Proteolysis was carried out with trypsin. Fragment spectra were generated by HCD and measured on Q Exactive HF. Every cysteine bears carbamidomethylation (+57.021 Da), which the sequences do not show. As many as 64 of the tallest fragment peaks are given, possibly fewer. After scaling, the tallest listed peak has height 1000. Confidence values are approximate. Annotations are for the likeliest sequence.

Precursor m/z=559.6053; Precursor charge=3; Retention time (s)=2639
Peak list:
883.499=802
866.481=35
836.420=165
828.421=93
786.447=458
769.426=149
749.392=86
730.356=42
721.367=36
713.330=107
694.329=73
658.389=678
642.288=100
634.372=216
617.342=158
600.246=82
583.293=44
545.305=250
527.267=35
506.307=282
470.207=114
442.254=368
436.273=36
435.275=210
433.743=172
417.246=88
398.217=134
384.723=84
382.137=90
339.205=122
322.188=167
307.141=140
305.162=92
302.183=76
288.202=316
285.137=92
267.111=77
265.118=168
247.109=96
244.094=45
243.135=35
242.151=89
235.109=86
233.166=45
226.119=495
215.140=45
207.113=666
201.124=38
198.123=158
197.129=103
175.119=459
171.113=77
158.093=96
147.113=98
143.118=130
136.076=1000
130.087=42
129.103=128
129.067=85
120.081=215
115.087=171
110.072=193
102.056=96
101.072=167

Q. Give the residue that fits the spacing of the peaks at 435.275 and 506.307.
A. Subtraction gives 71.032, which matches the residue mass of alanine (A) (71.037).

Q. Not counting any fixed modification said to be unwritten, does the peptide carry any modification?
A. No reportable modification.

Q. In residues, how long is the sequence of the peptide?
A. Residues: 14.

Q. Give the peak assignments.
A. y1 (175.119) | y2 (322.188) | y3 (435.275) | y4 (506.307) | y5 (634.372) | y6 (749.392) | y7 (836.420) | b3 (398.217) | b4 (527.267) | b5 (642.288) | b6 (713.330) | y1-NH3 (158.093) | y2-NH3 (305.162) | y5-NH3 (617.342) | a2 (233.166) | HED internal (382.137) | immonium Q (101.072) | immonium E (102.056) | immonium H (110.072) | immonium F (120.081)

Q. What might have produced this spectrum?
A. IFHEDAQSDQALFR
Match confidence: high, 99%
Probably mixed in: AYPQLQELR, 2+, precursor 559.30. Ions: b2 (235.109) | y2 (288.202) | y3 (417.246) | y4 (545.305) | y5 (658.389) | y6 (786.447) | y7 (883.499)